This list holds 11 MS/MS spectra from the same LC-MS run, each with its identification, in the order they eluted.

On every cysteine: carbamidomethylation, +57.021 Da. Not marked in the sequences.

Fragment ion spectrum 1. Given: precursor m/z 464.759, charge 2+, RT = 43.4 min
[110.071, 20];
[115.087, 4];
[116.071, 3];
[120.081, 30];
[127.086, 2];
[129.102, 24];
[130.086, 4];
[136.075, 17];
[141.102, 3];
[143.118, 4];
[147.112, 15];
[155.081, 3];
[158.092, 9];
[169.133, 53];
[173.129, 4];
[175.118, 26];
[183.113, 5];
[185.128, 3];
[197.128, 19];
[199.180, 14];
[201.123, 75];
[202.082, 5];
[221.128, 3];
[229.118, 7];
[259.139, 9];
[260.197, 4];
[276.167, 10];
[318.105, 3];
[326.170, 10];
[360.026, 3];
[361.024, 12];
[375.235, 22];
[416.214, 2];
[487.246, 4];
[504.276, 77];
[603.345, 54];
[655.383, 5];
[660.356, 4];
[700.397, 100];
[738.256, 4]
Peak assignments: 158.092 [y1-NH3], 169.133 [internal PV-CO], 175.118 [y1], 197.128 [internal PV], 201.123 [a2], 229.118 [b2], 259.139 [y2-NH3], 276.167 [y2], 326.170 [b3], 375.235 [y3], 487.246 [y4-NH3], 504.276 [y4], 603.345 [y5], 700.397 [y6]
Leading candidate: DLPVEVTR [near certain, 99%]
Explained intensity: 70% | Cleavages seen: 6 of 7 | Residues the ladder does not order: D1-L2

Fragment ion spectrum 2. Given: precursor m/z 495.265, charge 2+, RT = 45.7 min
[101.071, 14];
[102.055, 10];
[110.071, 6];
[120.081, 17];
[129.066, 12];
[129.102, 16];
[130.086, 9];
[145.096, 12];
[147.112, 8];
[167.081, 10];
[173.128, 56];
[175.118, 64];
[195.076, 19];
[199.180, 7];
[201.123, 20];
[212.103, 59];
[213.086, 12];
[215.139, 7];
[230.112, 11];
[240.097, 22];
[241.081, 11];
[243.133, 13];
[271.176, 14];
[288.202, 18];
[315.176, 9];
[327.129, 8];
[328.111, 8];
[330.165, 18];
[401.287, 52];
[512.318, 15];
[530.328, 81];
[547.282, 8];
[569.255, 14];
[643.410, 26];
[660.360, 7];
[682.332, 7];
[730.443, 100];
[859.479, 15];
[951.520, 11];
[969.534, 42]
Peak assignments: 175.118 [y1], 330.165 [b3], 547.282 [y5], 660.360 [y6]
Leading candidate: DTLIDSAVR [very likely, 90%]
Explained intensity: 11% | Cleavages seen: 3 of 8 | Residues the ladder does not order: D1-L3, D5-V8
Probable co-eluting peptide: QESLELIR, 2+, precursor 494.28. Ions: 288.202 [y2], 401.287 [y3], 530.328 [y4], 643.410 [y5], 730.443 [y6]

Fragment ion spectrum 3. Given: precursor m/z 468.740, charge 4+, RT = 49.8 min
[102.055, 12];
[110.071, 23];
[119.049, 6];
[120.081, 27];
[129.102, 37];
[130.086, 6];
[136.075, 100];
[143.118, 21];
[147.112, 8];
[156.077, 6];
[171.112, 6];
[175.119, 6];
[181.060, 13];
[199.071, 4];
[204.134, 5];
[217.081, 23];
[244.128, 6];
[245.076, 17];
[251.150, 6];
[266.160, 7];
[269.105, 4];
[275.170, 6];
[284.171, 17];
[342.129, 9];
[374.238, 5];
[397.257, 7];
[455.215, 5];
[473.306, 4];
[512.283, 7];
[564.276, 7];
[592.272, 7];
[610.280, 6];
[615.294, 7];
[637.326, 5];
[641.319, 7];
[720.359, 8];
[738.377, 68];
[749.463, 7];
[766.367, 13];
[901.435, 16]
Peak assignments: 102.055 [immonium E], 110.071 [immonium H], 129.102 [y1-H2O], 130.086 [y1-NH3], 136.075 [immonium Y], 147.112 [y1], 217.081 [a2], 244.128 [internal SGV], 245.076 [b2], 251.150 [internal LH], 266.160 [y2-H2O], 284.171 [y2], 342.129 [internal PED], 397.257 [y3], 455.215 [internal PEDL], 512.283 [y4], 564.276 [y10-NH3++], 592.272 [internal PEDLH], 615.294 [b5], 641.319 [y5], 720.359 [y6-H2O], 738.377 [y6], 901.435 [y7]
Leading candidate: DELKELSGVYPEDLHK [near certain, 99%]
Explained intensity: 74% | Cleavages seen: 9 of 15 | Residues the ladder does not order: D1-E2, L3-E5, L6-V9

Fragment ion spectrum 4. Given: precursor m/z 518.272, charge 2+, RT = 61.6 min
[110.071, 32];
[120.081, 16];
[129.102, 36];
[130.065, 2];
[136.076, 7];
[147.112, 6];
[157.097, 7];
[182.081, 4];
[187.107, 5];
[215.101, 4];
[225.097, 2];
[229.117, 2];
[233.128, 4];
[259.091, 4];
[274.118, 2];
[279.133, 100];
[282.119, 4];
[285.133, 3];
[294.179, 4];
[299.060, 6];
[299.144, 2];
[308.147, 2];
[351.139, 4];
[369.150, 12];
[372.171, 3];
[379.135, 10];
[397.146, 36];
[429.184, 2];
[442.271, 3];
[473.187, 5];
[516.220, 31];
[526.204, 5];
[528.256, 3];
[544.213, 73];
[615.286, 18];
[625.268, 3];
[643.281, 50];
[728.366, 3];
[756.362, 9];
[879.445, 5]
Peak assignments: 120.081 [immonium F], 129.102 [a2], 147.112 [y1], 157.097 [b2], 294.179 [y2], 879.445 [y7]
Leading candidate: GVDVEELFK [very likely, 90%]
Explained intensity: 14% | Cleavages seen: 3 of 8 | Residues the ladder does not order: G1-V2, D3-L7

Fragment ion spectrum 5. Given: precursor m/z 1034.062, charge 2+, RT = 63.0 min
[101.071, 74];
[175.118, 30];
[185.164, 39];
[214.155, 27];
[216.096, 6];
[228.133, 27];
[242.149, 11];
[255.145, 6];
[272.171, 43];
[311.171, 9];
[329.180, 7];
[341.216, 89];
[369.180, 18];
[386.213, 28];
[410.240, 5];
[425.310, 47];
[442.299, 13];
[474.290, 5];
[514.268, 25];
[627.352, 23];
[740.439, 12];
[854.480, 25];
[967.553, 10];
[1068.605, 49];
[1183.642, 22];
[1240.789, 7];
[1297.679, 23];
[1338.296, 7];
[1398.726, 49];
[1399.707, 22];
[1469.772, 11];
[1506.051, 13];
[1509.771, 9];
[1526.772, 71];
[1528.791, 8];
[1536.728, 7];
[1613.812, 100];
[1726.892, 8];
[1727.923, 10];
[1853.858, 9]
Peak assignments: 101.071 [immonium Q], 175.118 [y1], 185.164 [a2], 214.155 [internal QL-CO], 216.096 [internal TN], 228.133 [internal VQ], 242.149 [internal QL], 255.145 [y2-NH3], 272.171 [y2], 311.171 [internal QLS-H2O], 329.180 [internal QLS], 341.216 [b3], 369.180 [y3-NH3], 386.213 [y3], 514.268 [y4], 627.352 [y5], 740.439 [y6], 854.480 [y7], 967.553 [y8], 1068.605 [y9], 1183.642 [y10], 1297.679 [y11], 1398.726 [y12], 1469.772 [y13], 1509.771 [y14-NH3], 1526.772 [y14], 1613.812 [y15], 1726.892 [y16]
Leading candidate: IVQLSGATNDTLNLLQNPR [near certain, 99%]
Explained intensity: 85% | Cleavages seen: 16 of 18 | Residues the ladder does not order: I1-Q3

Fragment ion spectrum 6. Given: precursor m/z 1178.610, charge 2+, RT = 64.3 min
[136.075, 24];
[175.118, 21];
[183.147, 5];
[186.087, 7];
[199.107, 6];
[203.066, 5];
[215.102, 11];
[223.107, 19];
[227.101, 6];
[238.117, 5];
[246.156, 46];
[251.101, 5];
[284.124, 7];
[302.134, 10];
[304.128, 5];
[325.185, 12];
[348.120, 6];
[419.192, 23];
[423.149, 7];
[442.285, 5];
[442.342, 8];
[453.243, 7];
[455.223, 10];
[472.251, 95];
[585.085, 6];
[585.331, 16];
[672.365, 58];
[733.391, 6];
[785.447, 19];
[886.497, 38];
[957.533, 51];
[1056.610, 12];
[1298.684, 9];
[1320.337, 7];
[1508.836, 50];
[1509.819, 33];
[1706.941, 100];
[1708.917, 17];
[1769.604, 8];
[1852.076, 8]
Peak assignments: 136.075 [immonium Y], 175.118 [y1], 186.087 [internal GQ], 199.107 [internal PT], 203.066 [internal DS], 215.102 [b2], 223.107 [internal SY-CO], 227.101 [internal PE], 246.156 [y2], 251.101 [internal SY], 284.124 [b3-H2O], 302.134 [b3], 325.185 [internal PLN], 423.149 [internal DSYG], 453.243 [internal PLNQ], 455.223 [y4-NH3], 472.251 [y4], 585.331 [y5], 672.365 [y6], 785.447 [y7], 886.497 [y8], 957.533 [y9], 1056.610 [y10], 1508.836 [y14], 1706.941 [y16]
Leading candidate: VDSYGQPTPLNQVATISIPEAR [near certain, 99%]
Explained intensity: 81% | Cleavages seen: 13 of 21 | Residues the ladder does not order: V1-D2, Y4-Q6, P7-T8, P9-Q12, P19-E20

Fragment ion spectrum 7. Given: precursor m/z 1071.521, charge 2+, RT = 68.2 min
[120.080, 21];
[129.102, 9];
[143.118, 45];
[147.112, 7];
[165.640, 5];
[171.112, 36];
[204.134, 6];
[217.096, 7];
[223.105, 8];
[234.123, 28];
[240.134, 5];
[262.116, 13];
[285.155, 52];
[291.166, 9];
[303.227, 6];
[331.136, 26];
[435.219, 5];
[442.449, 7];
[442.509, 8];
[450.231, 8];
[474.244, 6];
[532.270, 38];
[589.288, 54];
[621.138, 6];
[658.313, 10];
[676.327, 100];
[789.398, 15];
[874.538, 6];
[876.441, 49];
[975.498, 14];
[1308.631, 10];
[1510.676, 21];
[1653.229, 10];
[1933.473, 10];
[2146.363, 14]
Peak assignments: 120.080 [immonium F], 129.102 [y1-H2O], 143.118 [a2], 147.112 [y1], 171.112 [b2], 204.134 [y2], 234.123 [internal NF-CO], 262.116 [internal NF], 285.155 [b3], 291.166 [y3], 435.219 [y5], 532.270 [y6], 589.288 [y7], 658.313 [y8-H2O], 676.327 [y8], 789.398 [y9], 876.441 [y10], 975.498 [y11], 1308.631 [y14], 1510.676 [y16]
Leading candidate: GINFSIDSGEFVSISGPSGSGK [near certain, 99%]
Explained intensity: 80% | Cleavages seen: 14 of 21 | Residues the ladder does not order: G1-I2, F4-I6, D7-S8, G9-F11, S18-G19

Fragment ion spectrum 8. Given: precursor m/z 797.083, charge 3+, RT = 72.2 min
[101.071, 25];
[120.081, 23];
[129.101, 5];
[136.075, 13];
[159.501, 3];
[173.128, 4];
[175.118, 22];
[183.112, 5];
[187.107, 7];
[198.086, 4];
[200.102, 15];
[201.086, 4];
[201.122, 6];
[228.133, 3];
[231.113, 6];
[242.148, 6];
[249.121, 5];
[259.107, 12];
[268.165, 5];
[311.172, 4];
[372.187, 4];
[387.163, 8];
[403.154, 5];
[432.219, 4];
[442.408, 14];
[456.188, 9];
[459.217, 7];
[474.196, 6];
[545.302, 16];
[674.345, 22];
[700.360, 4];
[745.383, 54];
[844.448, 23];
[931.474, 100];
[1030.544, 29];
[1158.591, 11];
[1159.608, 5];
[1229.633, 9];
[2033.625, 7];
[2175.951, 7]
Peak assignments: 101.071 [immonium Q], 120.081 [immonium F], 173.128 [internal SL-CO], 175.118 [y1], 183.112 [internal SL-H2O], 187.107 [internal VS], 200.102 [internal AQ], 201.086 [internal AE], 201.122 [internal SL], 228.133 [internal QV], 242.148 [internal IQ], 249.121 [a2], 259.107 [b2-H2O], 372.187 [internal NSGL], 387.163 [b3-H2O], 432.219 [y3], 474.196 [b4-H2O], 545.302 [y4], 674.345 [y5], 700.360 [b6-H2O], 745.383 [y6], 844.448 [y7], 931.474 [y8], 1030.544 [y9], 1158.591 [y10], 1229.633 [y11]
Leading candidate: EFQSLLANSGLAQVSVAEIQER [very likely, 90%]
Explained intensity: 82% | Cleavages seen: 10 of 21 | Residues the ladder does not order: E1-L11, Q20-E21

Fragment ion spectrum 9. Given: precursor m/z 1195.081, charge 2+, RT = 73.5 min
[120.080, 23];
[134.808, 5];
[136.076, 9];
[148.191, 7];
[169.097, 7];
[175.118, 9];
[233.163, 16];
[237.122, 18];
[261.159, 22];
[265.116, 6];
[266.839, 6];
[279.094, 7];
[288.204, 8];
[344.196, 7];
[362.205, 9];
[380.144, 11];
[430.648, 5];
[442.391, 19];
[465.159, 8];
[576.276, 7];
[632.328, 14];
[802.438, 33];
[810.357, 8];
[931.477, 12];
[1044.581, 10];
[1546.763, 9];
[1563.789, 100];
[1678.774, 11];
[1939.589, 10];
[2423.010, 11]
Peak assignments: 120.080 [immonium F], 136.076 [immonium Y], 169.097 [internal PA], 175.118 [y1], 233.163 [a2], 237.122 [internal TY-CO], 261.159 [b2], 265.116 [internal TY], 279.094 [internal YD], 288.204 [y2], 344.196 [b3-H2O], 362.205 [b3], 380.144 [internal TYD], 465.159 [internal YDAD], 632.328 [y6], 802.438 [y8], 931.477 [y9], 1546.763 [y15-NH3], 1563.789 [y15]
Leading candidate: IFTYDADPASYTLEGLSGAEIR [very likely, 90%]
Explained intensity: 77% | Cleavages seen: 8 of 21 | Residues the ladder does not order: I1-F2, Y4-D7, P8-L13, G15-L16, S17-E20

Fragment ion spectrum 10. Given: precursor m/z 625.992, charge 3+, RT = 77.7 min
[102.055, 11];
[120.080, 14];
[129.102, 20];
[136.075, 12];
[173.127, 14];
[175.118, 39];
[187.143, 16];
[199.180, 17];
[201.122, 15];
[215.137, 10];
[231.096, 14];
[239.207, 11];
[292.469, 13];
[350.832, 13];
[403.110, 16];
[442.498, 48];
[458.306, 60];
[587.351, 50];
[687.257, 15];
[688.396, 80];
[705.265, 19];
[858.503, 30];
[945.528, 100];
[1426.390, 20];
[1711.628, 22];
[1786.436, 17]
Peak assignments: 102.055 [immonium E], 173.127 [internal IS-CO], 175.118 [y1], 187.143 [internal IT-CO], 201.122 [internal IS], 215.137 [internal IT], 231.096 [internal TE], 458.306 [y4], 587.351 [y5], 687.257 [b8-H2O], 688.396 [y6], 705.265 [b8], 858.503 [y8], 945.528 [y9]
Leading candidate: TGDGSASELISGITEAVIR [very likely, 90%]
Explained intensity: 68% | Cleavages seen: 7 of 18 | Residues the ladder does not order: T1-E8, G12-I13, A16-I18

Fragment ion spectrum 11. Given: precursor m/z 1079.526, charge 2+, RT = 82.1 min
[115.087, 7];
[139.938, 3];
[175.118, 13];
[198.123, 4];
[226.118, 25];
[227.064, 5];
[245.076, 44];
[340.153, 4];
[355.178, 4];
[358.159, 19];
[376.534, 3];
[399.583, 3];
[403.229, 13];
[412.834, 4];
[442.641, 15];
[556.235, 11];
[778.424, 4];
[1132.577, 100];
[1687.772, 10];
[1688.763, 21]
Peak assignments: 175.118 [y1], 198.123 [internal PQ-CO], 226.118 [internal PQ], 227.064 [b2-H2O], 245.076 [b2], 340.153 [b3-H2O], 355.178 [internal PWA], 358.159 [b3], 403.229 [y3], 556.235 [internal PQNTD], 1132.577 [y9]
Leading candidate: EDLIPQNTDPWALFDVER [very likely, 90%]
Explained intensity: 77% | Cleavages seen: 5 of 17 | Residues the ladder does not order: E1-D2, I4-D9, P10-D15, V16-E17

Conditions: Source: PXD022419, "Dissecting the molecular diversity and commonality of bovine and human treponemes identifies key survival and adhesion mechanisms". Experimental condition: material: cell pellet. The proteins were cleaved with trypsin. Recorded on Q Exactive.